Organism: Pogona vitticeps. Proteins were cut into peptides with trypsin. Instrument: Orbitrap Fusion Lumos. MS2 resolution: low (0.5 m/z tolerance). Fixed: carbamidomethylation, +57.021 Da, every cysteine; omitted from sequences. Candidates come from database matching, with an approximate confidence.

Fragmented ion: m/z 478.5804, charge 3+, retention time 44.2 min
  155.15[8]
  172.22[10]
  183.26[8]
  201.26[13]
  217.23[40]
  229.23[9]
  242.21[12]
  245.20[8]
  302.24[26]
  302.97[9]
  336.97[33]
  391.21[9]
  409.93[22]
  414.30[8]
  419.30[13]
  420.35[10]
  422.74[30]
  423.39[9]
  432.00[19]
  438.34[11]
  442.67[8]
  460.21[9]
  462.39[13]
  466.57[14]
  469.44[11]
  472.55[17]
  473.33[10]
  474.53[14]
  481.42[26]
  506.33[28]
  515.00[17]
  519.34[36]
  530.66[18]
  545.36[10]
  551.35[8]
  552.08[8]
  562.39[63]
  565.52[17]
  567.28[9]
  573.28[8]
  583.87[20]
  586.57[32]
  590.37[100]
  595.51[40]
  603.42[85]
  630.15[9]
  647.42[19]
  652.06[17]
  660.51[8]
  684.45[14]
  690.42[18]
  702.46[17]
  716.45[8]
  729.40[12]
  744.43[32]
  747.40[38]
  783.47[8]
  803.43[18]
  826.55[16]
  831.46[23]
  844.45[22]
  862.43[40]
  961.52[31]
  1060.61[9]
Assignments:
ion	m/z
y3 +FPR	419.30
y4 +S	506.33
y5 +P	603.42
y5 2+	302.24
y6 +S	690.42
y7 +G	747.40
y8 +P	844.45
y8 2+	422.74
b4	462.39
b5 +G	519.34
b6 +A	590.37
b8 +PG	744.43
b9 +S	831.46
a6	562.39
Peptide: RTFGGAPGSPSFPR (prob. 99%)
PTMs: none
Formula: C64H96N20O18
Calculated monoisotopic mass: 1432.7211 Da
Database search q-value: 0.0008
Protein's organism: Pogona vitticeps
Precursor neutral mass: 1432.719 Da